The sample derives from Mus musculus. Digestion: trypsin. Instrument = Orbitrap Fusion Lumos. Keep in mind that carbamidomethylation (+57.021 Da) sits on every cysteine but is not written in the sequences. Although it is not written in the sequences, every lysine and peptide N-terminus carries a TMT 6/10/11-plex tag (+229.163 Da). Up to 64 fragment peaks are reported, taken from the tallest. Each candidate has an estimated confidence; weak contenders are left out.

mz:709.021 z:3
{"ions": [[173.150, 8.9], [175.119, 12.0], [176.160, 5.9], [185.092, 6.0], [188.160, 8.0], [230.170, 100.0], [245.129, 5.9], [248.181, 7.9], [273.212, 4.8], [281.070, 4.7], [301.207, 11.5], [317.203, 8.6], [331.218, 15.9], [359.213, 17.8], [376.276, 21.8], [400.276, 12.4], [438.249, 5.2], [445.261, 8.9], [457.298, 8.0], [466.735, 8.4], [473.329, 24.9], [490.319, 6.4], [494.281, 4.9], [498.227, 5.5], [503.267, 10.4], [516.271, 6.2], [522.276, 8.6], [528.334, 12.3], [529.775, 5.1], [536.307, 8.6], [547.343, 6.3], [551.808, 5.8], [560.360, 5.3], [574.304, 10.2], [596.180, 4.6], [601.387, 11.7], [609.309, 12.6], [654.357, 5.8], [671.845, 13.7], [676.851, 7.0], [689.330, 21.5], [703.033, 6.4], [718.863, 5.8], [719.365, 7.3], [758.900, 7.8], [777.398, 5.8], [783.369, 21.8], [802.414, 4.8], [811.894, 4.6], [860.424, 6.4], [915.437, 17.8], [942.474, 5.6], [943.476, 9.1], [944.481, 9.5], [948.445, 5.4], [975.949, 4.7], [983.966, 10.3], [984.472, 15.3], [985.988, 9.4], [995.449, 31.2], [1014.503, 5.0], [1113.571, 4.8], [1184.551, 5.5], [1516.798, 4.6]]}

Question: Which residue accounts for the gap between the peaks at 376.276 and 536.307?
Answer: The residue matching the gap of 160.031 is cysteine (C) with carbamidomethylation, residue mass 160.031.

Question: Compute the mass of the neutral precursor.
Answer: 2124.041 Da [(m/z − 1.00728) × 3].

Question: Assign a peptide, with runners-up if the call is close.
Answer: SGEADSRVVPDSCCK [confident, 99%]

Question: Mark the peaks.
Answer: 230.170 is whole tag; 317.203 is b1+; 376.276 is y1+; 466.735 is b7++; 498.227 is y6++; 503.267 is b3+; 516.271 is b8++; 536.307 is y2+; 574.304 is b4+; 671.845 is b11++; 689.330 is b5+; 718.863 is y10++; 719.365 is y10++ 13C; 783.369 is y4+; 811.894 is y12++; 915.437 is b7-NH3+; 995.449 is y6+; 1014.503 is b8-NH3+; 1113.571 is b9-NH3+

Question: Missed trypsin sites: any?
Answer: Missed sites: 1, after R7.

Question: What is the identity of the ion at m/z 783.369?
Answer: It is y4+ at m/z 783.369: the last 4 residues (SCCK), charge 1+.

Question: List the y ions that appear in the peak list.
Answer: y1, y2, y4, y6, y10 and y12.

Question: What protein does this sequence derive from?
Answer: CD151 antigen (Cd151, O35566), residues 172 to 186.